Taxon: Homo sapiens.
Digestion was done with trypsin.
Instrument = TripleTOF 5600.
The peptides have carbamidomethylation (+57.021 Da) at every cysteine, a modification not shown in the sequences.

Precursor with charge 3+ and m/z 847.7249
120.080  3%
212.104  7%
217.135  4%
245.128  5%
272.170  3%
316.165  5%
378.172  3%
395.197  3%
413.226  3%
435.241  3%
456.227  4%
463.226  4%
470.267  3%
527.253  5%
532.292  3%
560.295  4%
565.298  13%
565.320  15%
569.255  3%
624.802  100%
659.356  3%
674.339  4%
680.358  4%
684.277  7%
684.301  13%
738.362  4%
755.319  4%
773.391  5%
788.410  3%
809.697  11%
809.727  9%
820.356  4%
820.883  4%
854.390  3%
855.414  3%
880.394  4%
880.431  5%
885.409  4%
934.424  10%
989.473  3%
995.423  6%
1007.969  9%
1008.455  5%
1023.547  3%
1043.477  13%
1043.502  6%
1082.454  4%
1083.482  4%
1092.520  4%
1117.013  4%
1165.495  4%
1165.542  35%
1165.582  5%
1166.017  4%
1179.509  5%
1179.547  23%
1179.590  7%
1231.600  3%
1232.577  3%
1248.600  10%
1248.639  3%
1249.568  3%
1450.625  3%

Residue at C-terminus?
Arginine (R)

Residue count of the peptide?
Length: 23 residues.

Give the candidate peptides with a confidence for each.
GGPPFAFVEFEDPRDAEDAVYGR
Confidence: 99%
Close rivals: none found

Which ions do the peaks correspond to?
- immonium F, 120.08
- b3, 212.10
- internal PF-CO, 217.14
- internal PF, 245.13
- internal PFA, 316.17
- y3-NH3, 378.17
- y3, 395.20
- b5, 456.23
- b6, 527.25
- y5, 565.32
- y11 2+, 624.80
- internal PPFAFV, 659.36
- b7, 674.34
- b8, 773.39
- y14 2+, 820.36
- y8, 880.43
- y16 2+, 934.42
- y17 2+, 1007.97
- y18 2+, 1043.48
- y19 2+, 1117.01
- y20 2+, 1165.54
- y11, 1248.60

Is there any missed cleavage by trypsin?
1 missed: after R14.

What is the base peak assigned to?
m/z 624.802, ion y11 2+, the last 11 residues (PRDAEDAVYGR), charge 2+.

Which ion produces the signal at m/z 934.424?
That's y16 2+ at m/z 934.424, in other words the last 16 residues (VEFEDPRDAEDAVYGR), charge 2+.